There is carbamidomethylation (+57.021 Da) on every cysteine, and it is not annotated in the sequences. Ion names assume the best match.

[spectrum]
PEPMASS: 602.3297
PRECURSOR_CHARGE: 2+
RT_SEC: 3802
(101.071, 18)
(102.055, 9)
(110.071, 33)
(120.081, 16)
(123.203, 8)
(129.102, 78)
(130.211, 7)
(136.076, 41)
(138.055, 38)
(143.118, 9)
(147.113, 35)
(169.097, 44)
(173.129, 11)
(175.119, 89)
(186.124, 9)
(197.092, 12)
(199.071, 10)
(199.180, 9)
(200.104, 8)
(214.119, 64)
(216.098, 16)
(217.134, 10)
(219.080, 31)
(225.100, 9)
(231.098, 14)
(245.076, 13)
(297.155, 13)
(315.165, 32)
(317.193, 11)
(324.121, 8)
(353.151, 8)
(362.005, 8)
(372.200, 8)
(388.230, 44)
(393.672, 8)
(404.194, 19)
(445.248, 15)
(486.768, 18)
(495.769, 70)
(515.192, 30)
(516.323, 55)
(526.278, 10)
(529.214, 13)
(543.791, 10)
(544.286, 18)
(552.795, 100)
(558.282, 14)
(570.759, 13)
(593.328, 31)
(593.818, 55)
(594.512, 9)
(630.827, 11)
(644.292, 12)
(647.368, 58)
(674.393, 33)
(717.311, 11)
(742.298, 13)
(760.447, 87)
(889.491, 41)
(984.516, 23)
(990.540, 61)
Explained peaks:
- 175.12: y(1)+ +R
- 317.19: y(3)+ +AA
- 388.23: y(4)+ +A
- 516.32: y(5)+ +K
- 647.37: y(6)+ +M
- 760.45: y(7)+ +L
- 889.49: y(8)+ +E
- 445.25: y(8)++
- 990.54: y(9)+ +T
- 495.77: y(9)++
- 552.80: y(10)++ +N
- 214.12: b(2)+ +VN
- 315.17: b(3)+ +T
- 486.77: y(9)-H2O++
- 543.79: y(10)-H2O++
- 544.29: y(10)-NH3++
- 197.09: b(2)-NH3+
- 297.16: b(3)-H2O+
- 186.12: a(2)+
- 593.33: precursor-H2O++
- 593.82: precursor-NH3++
- 216.10: int(NT)
- 231.10: int(TE)
- 102.06: Imm-E
Proposed sequence: VNTELMKAAAR
Match confidence: high, 99%
PTMs: none
Error: +0.6 ppm
Intensity explained: 58%
Cleavages seen: 9 of 10
Species: Homo sapiens
Observed mass: 1202.645 Da
Residues whose order the peaks leave open: none

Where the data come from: Sample species: Homo sapiens. The sample: method: Q Exactive, LC-MS/MS. Protein digestion was performed with trypsin. These are HCD spectra.